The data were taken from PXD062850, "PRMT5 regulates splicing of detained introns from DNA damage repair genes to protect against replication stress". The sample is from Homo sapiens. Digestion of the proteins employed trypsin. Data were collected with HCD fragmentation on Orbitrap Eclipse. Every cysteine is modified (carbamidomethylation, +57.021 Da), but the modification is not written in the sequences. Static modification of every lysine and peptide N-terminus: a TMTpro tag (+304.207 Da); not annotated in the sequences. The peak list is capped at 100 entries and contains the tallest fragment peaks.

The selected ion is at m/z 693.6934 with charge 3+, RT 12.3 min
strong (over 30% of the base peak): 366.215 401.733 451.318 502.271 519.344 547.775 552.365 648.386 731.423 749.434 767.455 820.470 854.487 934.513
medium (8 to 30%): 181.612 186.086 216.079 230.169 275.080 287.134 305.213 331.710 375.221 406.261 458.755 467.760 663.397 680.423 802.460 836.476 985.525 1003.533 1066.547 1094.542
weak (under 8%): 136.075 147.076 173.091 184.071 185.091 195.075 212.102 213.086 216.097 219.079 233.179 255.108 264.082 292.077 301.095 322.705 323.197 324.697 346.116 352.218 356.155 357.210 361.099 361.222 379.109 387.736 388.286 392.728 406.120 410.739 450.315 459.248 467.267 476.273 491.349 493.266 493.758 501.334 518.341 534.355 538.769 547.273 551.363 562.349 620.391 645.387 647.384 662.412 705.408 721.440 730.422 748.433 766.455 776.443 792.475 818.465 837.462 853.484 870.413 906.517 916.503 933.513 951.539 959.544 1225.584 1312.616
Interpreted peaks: 173.091 is internal TA, 186.086 is internal AN, 216.097 is internal SQ, 219.079 is internal MS, 264.082 is internal CM-CO, 275.080 is internal NC, 287.134 is internal TAN, 292.077 is internal CM, 305.213 is cleaved tag, 331.710 is y3-H2O^2+, 346.116 is internal ANC, 361.099 is internal CMS-H2O, 379.109 is internal CMS, 406.120 is internal NCM, 406.261 is b1, 451.318 is y1, 491.349 is a2, 493.266 is y6^2+, 501.334 is b2-H2O, 519.344 is b2, 534.355 is y2-H2O, 552.365 is y2, 620.391 is a3, 648.386 is b3, 662.412 is y3-H2O, 663.397 is y3-NH3, 680.423 is y3, 721.440 is a4, 731.423 is b4-H2O, 749.434 is b4, 767.455 is y4, 792.475 is a5, 802.460 is b5-H2O, 820.470 is b5, 836.476 is y5-H2O, 837.462 is y5-NH3, 854.487 is y5, 906.517 is a6, 916.503 is b6-H2O, 934.513 is b6, 985.525 is y6, 1066.547 is a7, 1094.542 is b7, 1225.584 is b8, 1312.616 is b9
Potential peptides:
#1 TLETANCMSSQTK | 99%
Elemental formula: C73[13C]14H149N19[15N]4O30S2
Calculated monoisotopic mass: 2078.0633 Da
Precursor mass error: -2.4 ppm
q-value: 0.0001
Source protein: Carnitine O-palmitoyltransferase 1, liver isoform (CPT1A, P50416)
Location: 90-102
Species: Homo sapiens